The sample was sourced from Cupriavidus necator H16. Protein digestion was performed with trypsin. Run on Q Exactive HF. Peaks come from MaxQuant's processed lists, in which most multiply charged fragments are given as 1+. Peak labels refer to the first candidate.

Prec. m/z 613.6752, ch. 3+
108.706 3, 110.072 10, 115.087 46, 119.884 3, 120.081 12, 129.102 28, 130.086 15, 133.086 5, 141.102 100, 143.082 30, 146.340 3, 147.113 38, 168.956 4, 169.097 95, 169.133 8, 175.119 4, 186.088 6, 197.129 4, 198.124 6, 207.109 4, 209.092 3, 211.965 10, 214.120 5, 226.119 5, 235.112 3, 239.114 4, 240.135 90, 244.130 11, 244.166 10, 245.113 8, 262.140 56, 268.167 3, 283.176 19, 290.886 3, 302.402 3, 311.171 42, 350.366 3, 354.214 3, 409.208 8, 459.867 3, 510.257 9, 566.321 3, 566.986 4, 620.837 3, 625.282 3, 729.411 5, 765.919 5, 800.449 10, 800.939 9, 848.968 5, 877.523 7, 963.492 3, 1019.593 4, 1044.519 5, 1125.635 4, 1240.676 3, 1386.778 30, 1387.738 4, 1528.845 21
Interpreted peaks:
115.087 a2
120.081 immonium F
129.102 y1-H2O
130.086 y1-NH3
141.102 AP-CO internal
143.082 b2
147.113 y1
169.097 AP internal
169.133 PV-CO internal
197.129 PV internal
214.120 AAA internal
240.135 b3
244.130 y2-H2O
245.113 y2-NH3
262.140 y2
268.167 APV internal
283.176 a4
311.171 b4
409.208 y3
510.257 y4
566.321 y16^3
625.282 y5
729.411 y13^2
800.449 y15^2
848.968 y16^2
1386.778 y12
1528.845 y14
Suggested sequence: AAPAAAPVARPLKDTFN[+0.9840]K
Certainty: 99%
Mods: deamidation on N17
Matched intensity: 82%
Bonds covered: 10 of 17
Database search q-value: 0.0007
Source protein: DNA-binding protein (H16_B1248, Q0K1T6)
Protein's organism: Cupriavidus necator